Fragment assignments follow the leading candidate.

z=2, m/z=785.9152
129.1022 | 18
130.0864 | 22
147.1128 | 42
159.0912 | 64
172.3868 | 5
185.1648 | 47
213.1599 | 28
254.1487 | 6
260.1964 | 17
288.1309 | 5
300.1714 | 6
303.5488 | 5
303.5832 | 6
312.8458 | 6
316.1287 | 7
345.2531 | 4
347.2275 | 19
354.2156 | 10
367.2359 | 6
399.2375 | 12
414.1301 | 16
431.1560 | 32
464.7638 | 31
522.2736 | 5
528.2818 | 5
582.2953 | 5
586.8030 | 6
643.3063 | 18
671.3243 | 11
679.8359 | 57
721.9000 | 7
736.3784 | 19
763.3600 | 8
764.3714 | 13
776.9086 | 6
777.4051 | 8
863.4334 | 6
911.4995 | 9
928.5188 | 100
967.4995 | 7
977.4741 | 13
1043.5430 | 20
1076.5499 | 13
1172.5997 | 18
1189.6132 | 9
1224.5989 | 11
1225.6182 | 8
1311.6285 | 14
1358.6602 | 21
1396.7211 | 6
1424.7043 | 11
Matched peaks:
147.11  y1 +K
260.20  y2 +I
347.23  y3 +S
928.52  y8
464.76  y8^2
1043.54  y9 +D
522.27  y9^2
1172.60  y10 +E
586.80  y10^2
1358.66  y11 +W
679.84  y11^2
736.38  y12^2 +L
213.16  b2 +VL
399.24  b3 +W
528.28  b4 +E
643.31  b5 +D
967.50  b8 +PAR
1224.60  b10 +QE
1311.63  b11 +S
1424.70  b12 +I
129.10  y1-18
130.09  y1-17
911.50  y8-17
671.32  y11-17^2
185.16  a2
1396.72  a12
776.91  precursor-18^2
777.41  precursor-17^2
288.13  internal WE-28
300.17  internal LW
316.13  internal WE
431.16  internal WED
582.30  internal PARQE
159.09  immonium W
Putative IDs: {"VLWEDPARQESIK": "almost certain, 99%"}
Mods: none
Molecular formula: C70H111N19O22
Theoretical neutral mass: 1569.8151 Da
Explained intensity: 83%
Bonds covered: 9 of 12
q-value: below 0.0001
Protein's organism: Bos taurus
Observed mass: 1569.816 Da

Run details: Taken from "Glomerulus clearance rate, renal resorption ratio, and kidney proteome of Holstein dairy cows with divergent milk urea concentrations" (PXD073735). Sampled organism(s): Bos taurus. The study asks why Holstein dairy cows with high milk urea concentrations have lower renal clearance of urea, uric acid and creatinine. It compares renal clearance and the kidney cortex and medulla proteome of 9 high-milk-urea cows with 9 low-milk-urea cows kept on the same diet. Experimental condition: strain: German Holstein; material: kidney cortex and medulla; medium: total mixed ration, 15% crude protein. Proteins were proteolysed with trypsin. MS/MS acquired on Q Exactive HF.